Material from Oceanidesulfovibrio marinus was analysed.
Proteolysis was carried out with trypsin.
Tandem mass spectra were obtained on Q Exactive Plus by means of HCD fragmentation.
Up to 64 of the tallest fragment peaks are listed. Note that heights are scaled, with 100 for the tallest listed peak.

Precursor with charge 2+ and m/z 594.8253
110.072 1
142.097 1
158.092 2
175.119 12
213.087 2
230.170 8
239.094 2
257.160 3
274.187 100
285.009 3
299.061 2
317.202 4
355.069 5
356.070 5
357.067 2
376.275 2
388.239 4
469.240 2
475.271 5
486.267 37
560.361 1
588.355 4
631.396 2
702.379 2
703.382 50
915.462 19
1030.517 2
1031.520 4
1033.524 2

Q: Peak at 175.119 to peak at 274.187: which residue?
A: The residue mass of valine (V) is 99.068, which matches the gap of 99.068.

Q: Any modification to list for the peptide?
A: Yes, the peptide bears a TMT 6/10/11-plex tag on the N-terminus.

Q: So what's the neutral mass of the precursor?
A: M = (m/z − 1.00728) × 2 = 1187.636 Da.

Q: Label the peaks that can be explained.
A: y1 +R (175.12) | y2 +V (274.19) | y4 +PD (486.27) | b1 +(+229.16)-S (317.20) | b2 +A (388.24) | b3 +S (475.27) | b4 +I (588.36) | b5 +D (703.38) | b7 +PD (915.46) | y1-NH3 (158.09) | y2-NH3 (257.16) | y4-NH3 (469.24) | a4 (560.36) | internal DP (213.09) | tag ion (230.17)

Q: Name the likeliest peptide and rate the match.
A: (+229.16)-SASIDPDVR, 0.99

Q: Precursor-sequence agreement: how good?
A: Error in ppm: +1.0 (calculated m/z 594.8247).

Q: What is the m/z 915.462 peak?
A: m/z 915.462 is assigned as b7, that is, the first 7 residues (SASIDPD), charge 1+.

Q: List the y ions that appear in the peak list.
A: y1, y2 and y4.

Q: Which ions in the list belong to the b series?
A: b1, b2, b3, b4, b5 and b7.